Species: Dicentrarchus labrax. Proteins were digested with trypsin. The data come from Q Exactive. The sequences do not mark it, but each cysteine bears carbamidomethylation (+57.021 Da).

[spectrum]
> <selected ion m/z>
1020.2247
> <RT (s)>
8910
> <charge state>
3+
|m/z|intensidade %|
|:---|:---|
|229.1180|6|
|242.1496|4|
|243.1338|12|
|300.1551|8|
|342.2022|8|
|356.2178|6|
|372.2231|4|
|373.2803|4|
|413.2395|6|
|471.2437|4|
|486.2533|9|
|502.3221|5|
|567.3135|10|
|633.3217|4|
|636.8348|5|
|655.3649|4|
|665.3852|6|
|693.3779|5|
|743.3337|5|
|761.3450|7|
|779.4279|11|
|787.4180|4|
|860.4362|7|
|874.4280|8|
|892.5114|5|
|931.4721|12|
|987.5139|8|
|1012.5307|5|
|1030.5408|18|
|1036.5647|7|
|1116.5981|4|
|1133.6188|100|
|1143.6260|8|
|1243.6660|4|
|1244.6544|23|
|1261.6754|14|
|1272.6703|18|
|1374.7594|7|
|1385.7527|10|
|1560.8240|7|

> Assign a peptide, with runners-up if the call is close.
DKEISSSLAVLELIDAIQPGSINYELIK [almost certain]

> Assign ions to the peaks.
[(373.2803, "y3"), (502.3221, "y4"), (665.3852, "y5"), (779.4279, "y6"), (892.5114, "y7"), (1036.5647, "y9"), (1133.6188, "y10"), (567.3135, "y10^2"), (1261.6754, "y11"), (1374.7594, "y12"), (1560.8240, "y14"), (486.2533, "b4"), (860.4362, "b8"), (931.4721, "b9"), (1030.5408, "b10"), (1143.6260, "b11"), (1272.6703, "b12"), (636.8348, "b12^2"), (1385.7527, "b13"), (693.3779, "b13^2"), (1116.5981, "y10-NH3"), (1243.6660, "y11-H2O"), (1244.6544, "y11-NH3"), (1012.5307, "b10-H2O"), (229.1180, "ID internal"), (242.1496, "IQ internal"), (243.1338, "EI internal"), (300.1551, "IDA internal"), (342.2022, "VLE internal"), (356.2178, "LEL internal"), (413.2395, "AVLE internal"), (471.2437, "ELID internal")]

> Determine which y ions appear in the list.
y3, y4, y5, y6, y7, y9, y10, y11, y12 and y14.

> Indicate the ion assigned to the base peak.
m/z 1133.6188 is assigned as y10, that is, the last 10 residues (PGSINYELIK), charge 1+.

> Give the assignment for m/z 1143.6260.
That peak, m/z 1143.6260, is b11: the first 11 residues (DKEISSSLAVL), charge 1+.